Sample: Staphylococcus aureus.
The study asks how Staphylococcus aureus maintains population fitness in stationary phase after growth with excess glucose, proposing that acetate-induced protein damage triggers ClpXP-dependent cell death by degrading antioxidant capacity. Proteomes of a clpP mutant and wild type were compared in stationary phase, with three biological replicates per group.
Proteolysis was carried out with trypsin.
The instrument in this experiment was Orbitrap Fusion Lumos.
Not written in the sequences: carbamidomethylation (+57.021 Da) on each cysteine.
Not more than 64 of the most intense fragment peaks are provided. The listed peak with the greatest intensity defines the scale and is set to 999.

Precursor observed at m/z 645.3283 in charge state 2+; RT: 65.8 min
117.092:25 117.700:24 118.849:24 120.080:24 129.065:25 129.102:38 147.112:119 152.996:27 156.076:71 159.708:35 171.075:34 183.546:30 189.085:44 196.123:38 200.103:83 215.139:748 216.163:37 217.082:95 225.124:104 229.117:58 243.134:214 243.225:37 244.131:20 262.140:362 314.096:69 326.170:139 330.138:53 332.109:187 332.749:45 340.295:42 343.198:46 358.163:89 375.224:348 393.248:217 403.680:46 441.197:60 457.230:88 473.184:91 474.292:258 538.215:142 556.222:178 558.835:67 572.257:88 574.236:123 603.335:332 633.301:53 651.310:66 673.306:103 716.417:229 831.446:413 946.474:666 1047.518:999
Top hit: ELTDDLEVIDK, confident
Elemental formula: C55H92N12O23; Theoretical neutral mass: 1288.6398 Da; Mass error: +1.7 ppm; Organism: Staphylococcus aureus; Termini: one end was not made by the enzyme
Fragment assignments:
ion	m/z
y9	1047.518
a2	215.139
y8	946.474
y7	831.446
y2	262.140
y3	375.224
y5	603.335
y4	474.292
y6	716.417
b2	243.134
internal TDD	332.109
b5-H2O	556.222
b3-H2O	326.170
b5	574.236
y1	147.112
b2-H2O	225.124
internal TD	217.082
internal DLE	358.163
internal DLEV	457.230
internal TDD-H2O	314.096
b4-H2O	441.197
internal DL	229.117
internal TD-CO	189.085
y1-H2O	129.102
y2-H2O	244.131